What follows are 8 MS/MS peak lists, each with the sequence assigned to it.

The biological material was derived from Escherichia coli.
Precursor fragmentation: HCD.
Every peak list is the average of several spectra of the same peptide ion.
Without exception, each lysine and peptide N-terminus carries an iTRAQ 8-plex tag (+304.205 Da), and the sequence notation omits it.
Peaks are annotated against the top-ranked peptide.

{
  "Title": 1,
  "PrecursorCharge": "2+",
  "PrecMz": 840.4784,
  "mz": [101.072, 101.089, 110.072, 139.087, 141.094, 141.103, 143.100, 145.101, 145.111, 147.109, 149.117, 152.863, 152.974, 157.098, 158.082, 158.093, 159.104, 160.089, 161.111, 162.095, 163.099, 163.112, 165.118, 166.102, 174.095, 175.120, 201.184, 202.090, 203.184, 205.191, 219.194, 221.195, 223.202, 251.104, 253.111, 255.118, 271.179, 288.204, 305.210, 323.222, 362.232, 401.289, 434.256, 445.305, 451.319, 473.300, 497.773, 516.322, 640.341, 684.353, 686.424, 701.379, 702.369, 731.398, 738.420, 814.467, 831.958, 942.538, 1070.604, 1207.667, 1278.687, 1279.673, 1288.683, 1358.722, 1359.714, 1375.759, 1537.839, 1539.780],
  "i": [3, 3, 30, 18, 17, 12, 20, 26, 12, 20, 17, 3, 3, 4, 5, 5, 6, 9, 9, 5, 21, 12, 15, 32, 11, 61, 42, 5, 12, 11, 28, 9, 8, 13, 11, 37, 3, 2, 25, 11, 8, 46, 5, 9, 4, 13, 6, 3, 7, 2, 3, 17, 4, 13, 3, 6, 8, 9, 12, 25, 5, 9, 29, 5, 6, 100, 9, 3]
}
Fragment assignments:
175.12 y1 +R
288.20 y2 +L
401.29 y3 +I
516.32 y4 +D
686.42 y6 +VA
814.47 y7 +Q
942.54 y8 +Q
1070.60 y9 +Q
1207.67 y10 +H
1278.69 y11 +A
473.30 b2 +PA
738.42 b4 +HQ
497.77 b6^2 +QQ
1279.67 b9 +VAD
640.34 b9^2
158.09 y1-NH3
271.18 y2-NH3
1375.76 b10-NH3
445.31 a2
831.96 prec-NH3^2
101.07 immonium Q
110.07 immonium H
305.21 whole tag
Suggested sequence: PAHQQQVADILR
Confidence: 99%
Not ruled out: none
PTMs: only the fixed ones

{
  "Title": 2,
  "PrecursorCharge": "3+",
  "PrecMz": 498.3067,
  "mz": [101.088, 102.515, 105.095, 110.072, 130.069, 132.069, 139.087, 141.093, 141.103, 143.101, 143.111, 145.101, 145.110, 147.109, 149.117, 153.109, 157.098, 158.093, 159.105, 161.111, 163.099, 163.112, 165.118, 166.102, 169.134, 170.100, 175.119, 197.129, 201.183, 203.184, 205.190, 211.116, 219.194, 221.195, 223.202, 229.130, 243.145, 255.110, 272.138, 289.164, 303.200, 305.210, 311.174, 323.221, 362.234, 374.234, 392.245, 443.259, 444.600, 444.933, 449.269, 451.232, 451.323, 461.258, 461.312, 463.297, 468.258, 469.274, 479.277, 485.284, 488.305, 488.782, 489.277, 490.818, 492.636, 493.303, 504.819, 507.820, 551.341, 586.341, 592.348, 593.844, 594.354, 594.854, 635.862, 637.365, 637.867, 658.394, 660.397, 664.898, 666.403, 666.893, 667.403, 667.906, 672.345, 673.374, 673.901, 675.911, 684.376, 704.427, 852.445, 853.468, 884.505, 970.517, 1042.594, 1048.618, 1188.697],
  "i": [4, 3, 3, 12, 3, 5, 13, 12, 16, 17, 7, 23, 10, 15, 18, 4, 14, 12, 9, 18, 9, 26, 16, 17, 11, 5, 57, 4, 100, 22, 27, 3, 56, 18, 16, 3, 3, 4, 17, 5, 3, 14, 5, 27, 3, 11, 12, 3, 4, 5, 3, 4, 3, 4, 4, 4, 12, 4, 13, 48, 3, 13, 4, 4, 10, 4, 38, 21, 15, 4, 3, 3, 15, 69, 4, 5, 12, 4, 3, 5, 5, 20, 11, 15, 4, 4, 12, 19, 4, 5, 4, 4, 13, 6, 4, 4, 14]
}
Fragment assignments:
175.12 y1 +R
289.16 y2 +N
485.28 y4 +PV
243.15 y4^2
507.82 y6^2 +PK
551.34 y7^2 +S
392.25 b1 +S
479.28 b2 +S
504.82 b4^2 +PK
158.09 y1-NH3
272.14 y2-NH3
468.26 y4-NH3
492.64 prec-NH3^3
311.17 int. PVN
305.21 whole tag
Suggested sequence: SSPKPVNR
Confidence: 99%
Not ruled out: none
PTMs: only the fixed ones

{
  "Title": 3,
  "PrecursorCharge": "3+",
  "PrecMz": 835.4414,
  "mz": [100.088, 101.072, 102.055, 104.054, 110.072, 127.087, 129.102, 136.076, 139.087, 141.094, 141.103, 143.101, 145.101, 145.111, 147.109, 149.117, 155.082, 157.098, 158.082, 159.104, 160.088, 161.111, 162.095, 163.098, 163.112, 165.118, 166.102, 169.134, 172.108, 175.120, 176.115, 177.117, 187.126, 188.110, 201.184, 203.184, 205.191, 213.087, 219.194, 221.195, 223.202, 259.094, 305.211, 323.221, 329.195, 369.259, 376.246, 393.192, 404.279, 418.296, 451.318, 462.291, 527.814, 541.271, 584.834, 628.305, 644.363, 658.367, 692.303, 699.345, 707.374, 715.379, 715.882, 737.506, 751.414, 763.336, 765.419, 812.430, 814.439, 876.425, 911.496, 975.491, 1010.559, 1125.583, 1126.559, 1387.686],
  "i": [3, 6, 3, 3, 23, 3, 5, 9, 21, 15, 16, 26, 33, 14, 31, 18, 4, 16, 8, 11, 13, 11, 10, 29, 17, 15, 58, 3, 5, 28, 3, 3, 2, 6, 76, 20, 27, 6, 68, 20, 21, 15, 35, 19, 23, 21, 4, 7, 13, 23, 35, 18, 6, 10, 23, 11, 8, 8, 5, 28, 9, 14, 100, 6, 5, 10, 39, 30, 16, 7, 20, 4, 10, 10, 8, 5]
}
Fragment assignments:
175.12 y1 +R
393.19 y3 +AM[Oxidation]
692.30 y6 +SPD
763.34 y7 +A
876.43 y8 +I
975.49 y9 +V
737.51 b1 +K
369.26 b1^2
462.29 b3^2 +GE
527.81 b4^2 +M
584.83 b5^2 +N
658.37 b6^2 +F
715.88 b7^2 +D
765.42 b8^2 +V
329.20 y3-CH4SO
541.27 y5-CH4SO
628.31 y6-CH4SO
699.35 y7-CH4SO
812.43 y8-CH4SO
911.50 y9-CH4SO
1010.56 y10-CH4SO
1125.58 y11-CH4SO
707.37 b7-NH3^2
102.06 immonium E
104.05 immonium M
305.21 whole tag
Suggested sequence: KGEMNFDVVIASPDAM[Oxidation]R
Confidence: 99%
Not ruled out: none
PTMs: oxidation on M16

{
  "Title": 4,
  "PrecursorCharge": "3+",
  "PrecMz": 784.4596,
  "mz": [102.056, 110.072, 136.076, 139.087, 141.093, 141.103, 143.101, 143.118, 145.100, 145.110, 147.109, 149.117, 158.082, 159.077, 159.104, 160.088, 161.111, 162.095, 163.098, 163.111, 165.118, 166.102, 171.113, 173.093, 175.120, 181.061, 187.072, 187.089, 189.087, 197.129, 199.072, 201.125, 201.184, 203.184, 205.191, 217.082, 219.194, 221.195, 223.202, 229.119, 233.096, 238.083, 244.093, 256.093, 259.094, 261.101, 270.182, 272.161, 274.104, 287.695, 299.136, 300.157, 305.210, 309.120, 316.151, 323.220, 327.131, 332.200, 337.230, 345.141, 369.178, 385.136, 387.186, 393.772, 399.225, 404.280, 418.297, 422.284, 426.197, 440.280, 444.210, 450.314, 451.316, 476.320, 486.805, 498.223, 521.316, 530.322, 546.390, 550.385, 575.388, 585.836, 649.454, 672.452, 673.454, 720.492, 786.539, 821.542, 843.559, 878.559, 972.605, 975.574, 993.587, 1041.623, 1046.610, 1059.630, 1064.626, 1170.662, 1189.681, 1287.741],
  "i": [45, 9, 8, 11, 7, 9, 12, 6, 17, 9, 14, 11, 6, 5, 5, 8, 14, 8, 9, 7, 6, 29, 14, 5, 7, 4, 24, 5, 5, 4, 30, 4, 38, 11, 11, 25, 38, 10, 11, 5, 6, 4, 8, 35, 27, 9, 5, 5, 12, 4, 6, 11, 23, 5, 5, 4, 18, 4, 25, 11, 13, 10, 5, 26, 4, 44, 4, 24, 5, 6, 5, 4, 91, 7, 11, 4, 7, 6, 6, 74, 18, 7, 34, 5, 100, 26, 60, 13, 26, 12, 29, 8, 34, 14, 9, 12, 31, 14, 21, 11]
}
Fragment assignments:
451.32 y1 +K
550.39 y2 +V
649.45 y3 +V
720.49 y4 +A
821.54 y5 +T
878.56 y6 +G
993.59 y7 +N[Deamidated]
1064.63 y8 +A
404.28 b1 +V
673.45 b4 +AVV
786.54 b5 +L
843.56 b6 +G
972.61 b7 +E
1059.63 b8 +S
1287.74 b10 +EV
975.57 y7-H2O
1046.61 y8-H2O
1041.62 b8-H2O
1170.66 b9-H2O
546.39 a3
143.12 int. AV-CO
145.10 int. TA-CO
159.08 int. GT
171.11 int. AV
173.09 int. TA
187.07 int. GE
189.09 int. ES-CO
199.07 int. ES-H2O
201.13 int. EV-CO
217.08 int. ES
229.12 int. EV
244.09 int. AN[Deamidated]G
256.09 int. GES-H2O
270.18 int. AVV
272.16 int. TAV
274.10 int. GES
300.16 int. LGE
316.15 int. SEV
345.14 int. AN[Deamidated]GT
387.19 int. LGES
399.23 int. VLGE
102.06 immonium E
305.21 whole tag
Suggested sequence: VAVVLGESEVAN[Deamidated]GTAVVK
Confidence: 99%
Not ruled out: none
PTMs: deamidation on N12

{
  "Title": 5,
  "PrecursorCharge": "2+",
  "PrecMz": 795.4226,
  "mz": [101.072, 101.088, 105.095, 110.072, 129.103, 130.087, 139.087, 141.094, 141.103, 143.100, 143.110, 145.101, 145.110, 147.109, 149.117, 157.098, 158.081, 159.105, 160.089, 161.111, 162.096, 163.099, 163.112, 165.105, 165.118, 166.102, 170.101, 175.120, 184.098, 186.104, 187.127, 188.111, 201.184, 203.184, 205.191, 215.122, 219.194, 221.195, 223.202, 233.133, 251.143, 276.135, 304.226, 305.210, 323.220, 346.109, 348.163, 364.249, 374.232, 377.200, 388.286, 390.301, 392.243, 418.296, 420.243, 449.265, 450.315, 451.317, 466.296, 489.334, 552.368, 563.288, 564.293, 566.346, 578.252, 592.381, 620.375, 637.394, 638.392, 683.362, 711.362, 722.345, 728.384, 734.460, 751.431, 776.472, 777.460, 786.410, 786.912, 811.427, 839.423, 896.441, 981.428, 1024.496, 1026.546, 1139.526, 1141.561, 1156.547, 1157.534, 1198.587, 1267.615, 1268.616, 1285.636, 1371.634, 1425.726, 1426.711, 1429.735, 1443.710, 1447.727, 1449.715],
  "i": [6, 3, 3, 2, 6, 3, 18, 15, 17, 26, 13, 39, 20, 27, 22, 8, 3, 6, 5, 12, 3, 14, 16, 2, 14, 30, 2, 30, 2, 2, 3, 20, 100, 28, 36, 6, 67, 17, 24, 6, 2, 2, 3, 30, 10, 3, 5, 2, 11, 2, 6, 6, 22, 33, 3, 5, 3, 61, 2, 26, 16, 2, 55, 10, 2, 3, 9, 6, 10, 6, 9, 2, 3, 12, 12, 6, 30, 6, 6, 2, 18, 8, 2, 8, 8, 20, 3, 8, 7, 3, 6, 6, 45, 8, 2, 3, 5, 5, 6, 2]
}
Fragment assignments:
451.32 y1 +K
566.35 y2 +D
751.43 y4 +GQ
1026.55 y6 +FQ
1141.56 y7 +D
1198.59 y8 +G
392.24 b1 +S
449.27 b2 +G
564.29 b3 +D
711.36 b4 +F
839.42 b5 +Q
896.44 b6 +G
1024.50 b7 +Q
1139.53 b8 +D
364.25 a1
683.36 a4
811.43 a5
786.41 prec-H2O^2
786.91 prec-NH3^2
101.07 immonium Q
305.21 whole tag
Suggested sequence: SGDFQGQDK
Confidence: 99%
Not ruled out: none
PTMs: only the fixed ones

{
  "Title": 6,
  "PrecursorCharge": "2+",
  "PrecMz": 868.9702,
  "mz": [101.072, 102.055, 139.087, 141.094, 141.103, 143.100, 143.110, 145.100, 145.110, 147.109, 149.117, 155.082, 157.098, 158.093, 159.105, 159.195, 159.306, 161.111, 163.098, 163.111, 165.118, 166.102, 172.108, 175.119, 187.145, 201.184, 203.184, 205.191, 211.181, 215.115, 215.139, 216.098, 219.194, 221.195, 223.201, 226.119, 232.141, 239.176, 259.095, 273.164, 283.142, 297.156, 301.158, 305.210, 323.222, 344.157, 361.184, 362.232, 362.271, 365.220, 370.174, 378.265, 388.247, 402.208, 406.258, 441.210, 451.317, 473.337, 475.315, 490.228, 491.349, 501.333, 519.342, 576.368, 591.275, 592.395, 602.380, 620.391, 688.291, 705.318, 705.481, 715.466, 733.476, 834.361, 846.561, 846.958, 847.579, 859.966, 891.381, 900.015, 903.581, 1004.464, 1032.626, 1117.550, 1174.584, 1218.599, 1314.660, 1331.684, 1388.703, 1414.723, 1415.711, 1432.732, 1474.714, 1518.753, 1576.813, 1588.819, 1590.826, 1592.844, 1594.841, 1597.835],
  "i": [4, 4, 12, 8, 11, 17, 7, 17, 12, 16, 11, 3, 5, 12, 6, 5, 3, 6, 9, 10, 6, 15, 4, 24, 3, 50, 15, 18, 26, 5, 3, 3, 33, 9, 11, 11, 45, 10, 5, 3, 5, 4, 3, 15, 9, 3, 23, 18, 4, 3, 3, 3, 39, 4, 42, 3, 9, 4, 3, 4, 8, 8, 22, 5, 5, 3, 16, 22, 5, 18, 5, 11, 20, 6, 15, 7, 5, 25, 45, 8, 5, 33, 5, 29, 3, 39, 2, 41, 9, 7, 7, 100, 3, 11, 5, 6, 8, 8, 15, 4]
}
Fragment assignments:
175.12 y1 +R
232.14 y2 +G
361.18 y3 +E
490.23 y4 +E
591.28 y5 +T
705.32 y6 +N
834.36 y7 +E
891.38 y8 +G
1004.46 y9 +L
1117.55 y10 +L
1218.60 y11 +T
1331.68 y12 +L
406.26 b1 +T
519.34 b2 +L
620.39 b3 +T
733.48 b4 +L
846.56 b5 +L
903.58 b6 +G
1032.63 b7 +E
158.09 y1-NH3
215.12 y2-NH3
344.16 y3-NH3
688.29 y6-NH3
1314.66 y12-NH3
501.33 b2-H2O
602.38 b3-H2O
715.47 b4-H2O
378.27 a1
491.35 a2
592.40 a3
705.48 a4
859.97 prec-H2O^2
187.15 int. LT-CO
215.14 int. LT
216.10 int. NT
259.10 int. EE
102.06 immonium E
305.21 whole tag
847.58 b5 M+1
Suggested sequence: TLTLLGENTEEGR
Confidence: 99%
Not ruled out: none
PTMs: only the fixed ones

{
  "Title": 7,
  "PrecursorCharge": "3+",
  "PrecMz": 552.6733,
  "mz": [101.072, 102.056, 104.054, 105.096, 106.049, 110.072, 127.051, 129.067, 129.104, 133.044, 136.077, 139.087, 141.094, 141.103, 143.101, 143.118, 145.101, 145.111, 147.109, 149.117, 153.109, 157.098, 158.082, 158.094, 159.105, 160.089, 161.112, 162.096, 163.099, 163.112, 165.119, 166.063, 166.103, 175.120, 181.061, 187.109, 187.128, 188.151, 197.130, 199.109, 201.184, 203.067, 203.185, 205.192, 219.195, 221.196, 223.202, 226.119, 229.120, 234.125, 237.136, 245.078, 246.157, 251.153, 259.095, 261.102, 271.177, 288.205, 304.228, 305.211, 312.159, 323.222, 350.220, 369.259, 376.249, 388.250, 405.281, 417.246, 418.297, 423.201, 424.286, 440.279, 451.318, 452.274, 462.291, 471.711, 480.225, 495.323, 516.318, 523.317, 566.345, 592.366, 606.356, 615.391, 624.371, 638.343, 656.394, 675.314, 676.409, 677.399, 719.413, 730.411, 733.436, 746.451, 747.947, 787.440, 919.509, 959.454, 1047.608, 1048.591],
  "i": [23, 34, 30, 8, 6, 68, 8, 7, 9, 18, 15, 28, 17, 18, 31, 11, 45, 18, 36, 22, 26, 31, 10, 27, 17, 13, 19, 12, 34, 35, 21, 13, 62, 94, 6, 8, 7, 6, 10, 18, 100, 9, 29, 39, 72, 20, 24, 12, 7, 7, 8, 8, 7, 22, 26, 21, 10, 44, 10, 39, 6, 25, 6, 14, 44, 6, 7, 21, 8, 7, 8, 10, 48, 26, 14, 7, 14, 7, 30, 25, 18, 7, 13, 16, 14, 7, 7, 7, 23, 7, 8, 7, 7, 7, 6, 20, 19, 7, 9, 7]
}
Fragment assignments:
175.12 y1 +R
733.44 y6
919.51 y8 +GE
369.26 b1^2 +K
462.29 b3^2 +GE
592.37 b5^2 +LF
656.39 b6^2 +Q
158.09 y1-NH3
101.07 immonium Q
102.06 immonium E
305.21 whole tag
Suggested sequence: KGELFQAVR
Confidence: 90%
Not ruled out: none
PTMs: only the fixed ones

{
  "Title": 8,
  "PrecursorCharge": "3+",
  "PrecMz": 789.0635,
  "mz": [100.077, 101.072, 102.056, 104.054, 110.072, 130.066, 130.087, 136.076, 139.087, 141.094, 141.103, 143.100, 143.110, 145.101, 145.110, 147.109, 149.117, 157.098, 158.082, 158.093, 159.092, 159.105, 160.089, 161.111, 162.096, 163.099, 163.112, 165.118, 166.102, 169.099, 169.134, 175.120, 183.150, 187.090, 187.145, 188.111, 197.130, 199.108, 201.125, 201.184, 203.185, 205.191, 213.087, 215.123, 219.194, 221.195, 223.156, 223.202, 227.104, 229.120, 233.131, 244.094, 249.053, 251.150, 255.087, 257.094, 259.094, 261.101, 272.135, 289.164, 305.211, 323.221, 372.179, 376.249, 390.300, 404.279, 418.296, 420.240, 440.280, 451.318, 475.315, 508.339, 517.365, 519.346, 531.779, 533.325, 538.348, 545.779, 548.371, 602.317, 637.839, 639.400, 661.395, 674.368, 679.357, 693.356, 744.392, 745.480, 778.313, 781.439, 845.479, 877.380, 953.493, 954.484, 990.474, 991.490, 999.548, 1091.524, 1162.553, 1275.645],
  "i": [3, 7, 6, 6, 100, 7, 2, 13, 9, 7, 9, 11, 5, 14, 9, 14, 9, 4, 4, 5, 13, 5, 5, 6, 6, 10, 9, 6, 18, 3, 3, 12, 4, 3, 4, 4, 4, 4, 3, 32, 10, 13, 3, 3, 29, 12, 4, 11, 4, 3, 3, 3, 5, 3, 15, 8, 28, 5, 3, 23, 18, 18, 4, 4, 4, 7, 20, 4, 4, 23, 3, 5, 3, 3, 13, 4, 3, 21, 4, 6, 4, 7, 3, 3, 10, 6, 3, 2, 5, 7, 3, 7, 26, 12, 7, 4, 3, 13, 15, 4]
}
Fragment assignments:
175.12 y1 +R
289.16 y2 +N
778.31 y6
877.38 y7 +V
990.47 y8 +I
1091.52 y9 +T
1162.55 y10 +A
1275.65 y11 +L
418.30 b1 +L
519.35 b2 +T
781.44 b4 +FD
953.49 b6 +GD
545.78 b7^2 +H
602.32 b8^2 +L
637.84 b9^2 +A
158.09 y1-NH3
272.14 y2-NH3
679.36 b10-H2O^2
390.30 a1
102.06 immonium E
104.05 immonium M
110.07 immonium H
305.21 whole tag
954.48 b6 M+1
991.49 y8 M+1
Suggested sequence: LTFDGDHLATIVNMEN[Deamidated]NR
Confidence: 85%
Not ruled out: LTFDGDHLATIVN[Deamidated]MENNR, probability 10%
Positional isomers that this scan does not fully resolve.
PTMs: deamidation on N16